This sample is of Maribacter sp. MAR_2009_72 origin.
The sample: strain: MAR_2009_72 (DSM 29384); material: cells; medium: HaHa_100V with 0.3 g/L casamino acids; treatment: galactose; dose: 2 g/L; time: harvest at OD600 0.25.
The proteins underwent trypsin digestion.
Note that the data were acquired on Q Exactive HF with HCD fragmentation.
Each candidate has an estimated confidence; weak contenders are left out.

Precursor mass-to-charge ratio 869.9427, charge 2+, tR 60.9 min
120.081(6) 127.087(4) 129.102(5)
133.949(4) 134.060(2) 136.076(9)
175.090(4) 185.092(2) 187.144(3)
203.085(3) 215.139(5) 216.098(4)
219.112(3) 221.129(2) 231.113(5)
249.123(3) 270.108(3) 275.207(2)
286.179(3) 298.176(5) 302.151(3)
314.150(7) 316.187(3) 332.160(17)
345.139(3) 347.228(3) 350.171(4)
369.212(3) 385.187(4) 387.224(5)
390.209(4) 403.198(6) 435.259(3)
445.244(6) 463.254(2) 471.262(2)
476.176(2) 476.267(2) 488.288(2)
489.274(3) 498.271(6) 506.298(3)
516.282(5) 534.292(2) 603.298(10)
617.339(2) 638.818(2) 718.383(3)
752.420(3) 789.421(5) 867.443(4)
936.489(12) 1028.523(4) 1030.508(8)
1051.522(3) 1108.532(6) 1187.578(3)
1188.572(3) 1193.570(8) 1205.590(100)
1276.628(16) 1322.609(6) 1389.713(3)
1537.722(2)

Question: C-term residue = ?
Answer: R, arginine.

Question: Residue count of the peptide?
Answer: A total of 17 residues.

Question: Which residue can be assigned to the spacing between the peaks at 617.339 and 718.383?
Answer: Gap of 101.044 observed, consistent with residue mass 101.048 for threonine (T).

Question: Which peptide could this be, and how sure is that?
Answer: FTTLAPGDFATNIASGR, 99%

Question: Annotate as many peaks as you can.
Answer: 390.209 -> y4 | 617.339 -> y6 | 718.383 -> y7 | 789.421 -> y8 | 936.489 -> y9 | 1051.522 -> y10 | 1108.532 -> y11 | 1205.590 -> y12 | 603.298 -> y12 2+ | 1276.628 -> y13 | 638.818 -> y13 2+ | 1389.713 -> y14 | 249.123 -> b2 | 350.171 -> b3 | 463.254 -> b4 | 534.292 -> b5 | 1187.578 -> y12-H2O | 1188.572 -> y12-NH3 | 231.113 -> b2-H2O | 332.160 -> b3-H2O | 445.244 -> b4-H2O | 516.282 -> b5-H2O | 221.129 -> a2 | 435.259 -> a4 | 506.298 -> a5 | 187.144 -> int TL-CO | 215.139 -> int TL | 216.098 -> int TN | 219.112 -> int FA | 270.108 -> int PGD | 298.176 -> int TTL-H2O | 316.187 -> int TTL | 387.224 -> int TTLA | 120.081 -> imm(F)
Probable second peptide in the scan: AMSQEYYDYLESLK (2+, m/z 870.40): 203.085 -> b2 | 347.228 -> y3 | 752.420 -> y6 | 867.443 -> y7 | 1030.508 -> y8 | 1193.570 -> y9 | 1322.609 -> y10